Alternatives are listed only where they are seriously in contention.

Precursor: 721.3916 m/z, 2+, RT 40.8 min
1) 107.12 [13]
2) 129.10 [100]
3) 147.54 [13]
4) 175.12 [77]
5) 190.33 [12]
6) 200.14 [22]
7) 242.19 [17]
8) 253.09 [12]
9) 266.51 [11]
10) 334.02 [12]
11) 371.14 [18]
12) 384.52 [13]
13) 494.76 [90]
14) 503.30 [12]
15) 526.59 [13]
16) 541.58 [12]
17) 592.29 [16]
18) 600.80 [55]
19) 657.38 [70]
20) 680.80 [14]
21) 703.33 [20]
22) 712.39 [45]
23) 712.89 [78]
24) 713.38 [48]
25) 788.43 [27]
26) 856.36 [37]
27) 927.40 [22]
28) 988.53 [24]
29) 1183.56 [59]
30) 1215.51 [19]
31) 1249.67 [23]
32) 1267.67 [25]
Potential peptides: {"KLPDAERENLTR": "very likely, 90%"}
Mods: none | Theoretical neutral mass: 1440.7685 Da | Precursor mass error: +0.1 ppm | Matched intensity: 53% | Backbone bonds with an ion: 5 of 11 | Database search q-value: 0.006 | Measured neutral mass: 1440.769 Da | Residues whose order the peaks leave open: K1-L2, P3-D4, A5-E6, R7-E8, N9-T11
Peaks accounted for: y1 175.12; b2 242.19; y8^2 494.76; y4 503.30; y10-17^2 592.29; y10^2 600.80; precursor-18^2 712.39; precursor-18^2 13C 712.89; y6 788.43; y8 988.53; y10-17 1183.56; b11-18 1249.67; b11 1267.67

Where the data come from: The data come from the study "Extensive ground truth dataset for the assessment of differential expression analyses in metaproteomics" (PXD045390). Enzyme: trypsin. Acquisition: HCD on Orbitrap Exploris 480.